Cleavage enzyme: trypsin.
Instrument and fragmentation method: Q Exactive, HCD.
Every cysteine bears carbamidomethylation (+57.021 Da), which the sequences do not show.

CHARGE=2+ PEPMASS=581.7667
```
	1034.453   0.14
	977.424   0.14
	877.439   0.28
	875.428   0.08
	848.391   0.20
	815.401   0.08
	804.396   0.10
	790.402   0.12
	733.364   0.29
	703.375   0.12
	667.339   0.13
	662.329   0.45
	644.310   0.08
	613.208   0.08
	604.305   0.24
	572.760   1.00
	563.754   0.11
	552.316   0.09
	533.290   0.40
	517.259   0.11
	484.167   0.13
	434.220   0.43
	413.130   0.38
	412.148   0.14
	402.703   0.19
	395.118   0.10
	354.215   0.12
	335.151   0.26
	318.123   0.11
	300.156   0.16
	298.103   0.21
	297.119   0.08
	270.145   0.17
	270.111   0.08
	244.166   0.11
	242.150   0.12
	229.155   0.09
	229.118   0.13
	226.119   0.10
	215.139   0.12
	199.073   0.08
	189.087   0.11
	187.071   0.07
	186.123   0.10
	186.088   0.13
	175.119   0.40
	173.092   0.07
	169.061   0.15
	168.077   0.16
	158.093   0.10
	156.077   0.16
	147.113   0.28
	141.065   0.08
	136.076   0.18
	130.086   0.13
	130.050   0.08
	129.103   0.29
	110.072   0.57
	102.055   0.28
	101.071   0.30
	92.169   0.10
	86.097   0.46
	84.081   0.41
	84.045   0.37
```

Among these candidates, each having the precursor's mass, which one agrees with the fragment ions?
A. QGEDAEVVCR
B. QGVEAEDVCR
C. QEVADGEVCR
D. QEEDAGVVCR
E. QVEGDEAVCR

A

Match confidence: near certain
Fragment matches: 84.045 imm(E-H2O), 101.071 a1, 102.055 imm(E), 158.093 a2, 168.077 b2-H2O, 169.061 b2-NH3, 175.119 y1, 186.088 b2, 187.071 GE internal, 229.118 EV internal, 297.119 b3-H2O, 298.103 b3-NH3, 300.156 AEV internal, 318.123 y2-NH3, 335.151 y2, 412.148 b4-H2O, 413.130 b4-NH3, 434.220 y3, 484.167 b5-NH3, 533.290 y4, 572.760 precursor-H2O^2, 613.208 b6-NH3, 644.310 y5-H2O, 662.329 y5, 733.364 y6, 848.391 y7, 977.424 y8, 1034.453 y9